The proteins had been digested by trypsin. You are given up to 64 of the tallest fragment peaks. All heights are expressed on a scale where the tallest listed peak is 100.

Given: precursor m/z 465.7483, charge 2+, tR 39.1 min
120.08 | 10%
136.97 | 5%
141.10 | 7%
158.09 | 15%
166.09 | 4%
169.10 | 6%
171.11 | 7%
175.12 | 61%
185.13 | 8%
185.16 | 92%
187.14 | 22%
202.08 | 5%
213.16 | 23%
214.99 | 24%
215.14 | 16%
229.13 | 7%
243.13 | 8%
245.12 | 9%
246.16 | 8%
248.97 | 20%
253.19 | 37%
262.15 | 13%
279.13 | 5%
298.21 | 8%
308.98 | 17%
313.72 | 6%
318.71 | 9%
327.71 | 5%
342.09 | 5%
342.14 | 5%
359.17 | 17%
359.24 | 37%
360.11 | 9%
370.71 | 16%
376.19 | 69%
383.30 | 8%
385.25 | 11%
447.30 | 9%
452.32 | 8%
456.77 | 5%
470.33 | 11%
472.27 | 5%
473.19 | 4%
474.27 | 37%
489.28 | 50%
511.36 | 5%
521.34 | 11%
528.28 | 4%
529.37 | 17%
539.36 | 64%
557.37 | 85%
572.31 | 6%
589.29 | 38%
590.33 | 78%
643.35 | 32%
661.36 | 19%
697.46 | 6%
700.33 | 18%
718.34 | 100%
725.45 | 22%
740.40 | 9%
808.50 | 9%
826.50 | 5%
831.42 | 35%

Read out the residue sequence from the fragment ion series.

Charge 2+ and m/z 465.7483 put the neutral mass of the precursor at 929.482 Da.

y series, C-terminal residue first, counted from water plus a proton (19.018):
y1 175.12: +156.10 = R
y2 246.16: +71.04 = A
y3 359.24: +113.08 = L/I
y4 474.27: +115.03 = D
y5 589.29: +115.02 = D
y6 718.34: +129.05 = E
y7 831.42: +113.08 = L/I
Step from the last y ion to MH+: 99.07 = V

The peptide in the match is VLEDDLAR, at 929.482 Da by calculation. Caveat: nothing in these steps tells L from I.

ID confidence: 99%
Ion assignments:
175.12 y1
246.16 y2
359.24 y3
474.27 y4
589.29 y5
718.34 y6
831.42 y7
213.16 b2
158.09 y1-NH3
229.13 y2-NH3
700.33 y6-H2O
185.16 a2
342.09 internal-EDD-H2O
360.11 internal-EDD
473.19 internal-LEDD